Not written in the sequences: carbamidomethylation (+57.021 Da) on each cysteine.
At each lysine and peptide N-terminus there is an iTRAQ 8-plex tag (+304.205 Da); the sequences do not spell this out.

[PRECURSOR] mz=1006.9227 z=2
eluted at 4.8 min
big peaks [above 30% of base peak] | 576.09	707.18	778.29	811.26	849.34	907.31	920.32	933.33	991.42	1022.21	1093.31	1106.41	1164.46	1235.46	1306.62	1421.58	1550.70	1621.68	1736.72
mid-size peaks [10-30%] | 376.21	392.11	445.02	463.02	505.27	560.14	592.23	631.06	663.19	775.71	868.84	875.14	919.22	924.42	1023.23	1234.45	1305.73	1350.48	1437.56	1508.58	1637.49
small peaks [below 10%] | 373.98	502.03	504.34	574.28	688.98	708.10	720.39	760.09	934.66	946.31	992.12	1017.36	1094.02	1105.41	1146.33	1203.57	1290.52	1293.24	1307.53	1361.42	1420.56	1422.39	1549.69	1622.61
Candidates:
1. AEASGEAADEADEADEE (confidence 99%)
Chemical formula: C72[13C]7H121N20[15N]O40; Calculated mass: 2011.8285 Da; Cleavages seen: 15 of 16; From protein: Small ribosomal subunit protein uS4A (RPS9A, O13516); Location: 181-197; Protein's organism: Saccharomyces cerevisiae; Stretches of unproven order: none
Peaks accounted for: 392.11 (y3), 463.02 (y4), 592.23 (y5), 707.18 (y6), 778.29 (y7), 907.31 (y8), 1022.21 (y9), 1093.31 (y10), 1164.46 (y11), 1293.24 (y12), 1350.48 (y13), 1437.56 (y14), 1508.58 (y15), 1637.49 (y16), 376.21 (b1), 505.27 (b2), 576.09 (b3), 663.19 (b4), 720.39 (b5), 849.34 (b6), 920.32 (b7), 991.42 (b8), 1106.41 (b9), 1235.46 (b10), 1306.62 (b11), 1421.58 (b12), 1550.70 (b13), 1621.68 (b14), 1736.72 (b15), 373.98 (y3-H2O), 445.02 (y4-H2O), 574.28 (y5-H2O), 688.98 (y6-H2O), 760.09 (y7-H2O), 1146.33 (y11-H2O), 708.10 (y6+i), 1023.23 (y9+i), 1307.53 (b11+i), 1422.39 (b12+i), 1622.61 (b14+i)

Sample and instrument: Sample: Saccharomyces cerevisiae. Enzyme used for proteolysis: trypsin. Fragmentation method: CID. Expect fragment mass errors of up to 0.5 m/z.